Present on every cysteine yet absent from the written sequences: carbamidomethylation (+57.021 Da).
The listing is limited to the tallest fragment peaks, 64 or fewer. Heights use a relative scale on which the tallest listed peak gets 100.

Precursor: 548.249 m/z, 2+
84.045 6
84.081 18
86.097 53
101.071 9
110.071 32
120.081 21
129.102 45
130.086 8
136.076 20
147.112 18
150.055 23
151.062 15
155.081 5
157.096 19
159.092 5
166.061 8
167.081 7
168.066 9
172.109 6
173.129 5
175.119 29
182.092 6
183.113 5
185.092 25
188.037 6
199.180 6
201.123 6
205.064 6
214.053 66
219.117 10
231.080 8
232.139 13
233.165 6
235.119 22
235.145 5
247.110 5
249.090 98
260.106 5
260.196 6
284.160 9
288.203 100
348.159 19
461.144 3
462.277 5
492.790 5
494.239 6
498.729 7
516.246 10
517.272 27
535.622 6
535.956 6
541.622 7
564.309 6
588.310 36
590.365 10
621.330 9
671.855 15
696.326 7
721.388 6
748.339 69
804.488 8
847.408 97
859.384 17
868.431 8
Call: TM[Oxidation]VCAGGDIR (0.99)
Molecular formula: C42H74N14O16S2; Calculated mass: 1094.4849 Da; Precursor neutral mass: 1094.483 Da; Order taken from the database: T1-M2, G6-D8
Peak annotations: 86.097 -> imm(L/I), 175.119 -> y1, 185.092 -> b2-CH4SO, 219.117 -> int M[Oxidation]V-CO, 231.080 -> b2-H2O, 247.110 -> int M[Oxidation]V, 249.090 -> b2, 260.106 -> int VC, 284.160 -> b3-CH4SO, 288.203 -> y2, 348.159 -> b3, 516.246 -> prec-CH4SO++, 517.272 -> y5, 588.310 -> y6, 748.339 -> y7, 847.408 -> y8

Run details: The digesting enzyme was trypsin.